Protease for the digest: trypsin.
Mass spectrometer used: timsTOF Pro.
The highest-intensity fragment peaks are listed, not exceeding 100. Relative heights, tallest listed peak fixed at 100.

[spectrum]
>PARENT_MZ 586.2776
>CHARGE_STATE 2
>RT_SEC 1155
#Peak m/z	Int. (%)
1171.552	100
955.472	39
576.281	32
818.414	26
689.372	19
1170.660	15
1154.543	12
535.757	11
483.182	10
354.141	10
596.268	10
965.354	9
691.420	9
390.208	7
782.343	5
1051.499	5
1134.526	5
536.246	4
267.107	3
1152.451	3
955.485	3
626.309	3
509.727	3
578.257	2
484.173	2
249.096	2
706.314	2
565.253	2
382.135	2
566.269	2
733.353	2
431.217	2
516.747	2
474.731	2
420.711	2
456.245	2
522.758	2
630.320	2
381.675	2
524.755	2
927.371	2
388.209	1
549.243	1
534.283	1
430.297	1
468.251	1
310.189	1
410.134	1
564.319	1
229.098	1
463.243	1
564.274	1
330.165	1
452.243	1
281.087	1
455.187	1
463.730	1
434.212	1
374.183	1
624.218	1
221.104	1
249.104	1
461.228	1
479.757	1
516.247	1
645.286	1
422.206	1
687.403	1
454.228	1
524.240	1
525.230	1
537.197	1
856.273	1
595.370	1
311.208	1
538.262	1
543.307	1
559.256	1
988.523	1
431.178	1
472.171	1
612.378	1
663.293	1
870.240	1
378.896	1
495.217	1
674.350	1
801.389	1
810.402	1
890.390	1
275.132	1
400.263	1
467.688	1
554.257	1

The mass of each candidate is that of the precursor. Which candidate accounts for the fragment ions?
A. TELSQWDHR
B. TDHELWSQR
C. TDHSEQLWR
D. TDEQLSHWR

B
Matched fragment ions of the b and y series: 2 for A, 9 for B, 4 for C and 2 for D.

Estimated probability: 99%
Fragment annotation: 354.141: b3, 382.135: int(DHE), 390.208: y3, 455.187: a4, 483.182: b4, 495.217: int(DHEL), 516.247: int(ELWS), 535.757: y8++, 559.256: y4-NH3, 566.269: int(HELW), 578.257: b5-H2O, 596.268: b5, 689.372: y5, 782.343: b6, 801.389: y6-NH3, 818.414: y6, 955.472: y7, 1171.552: p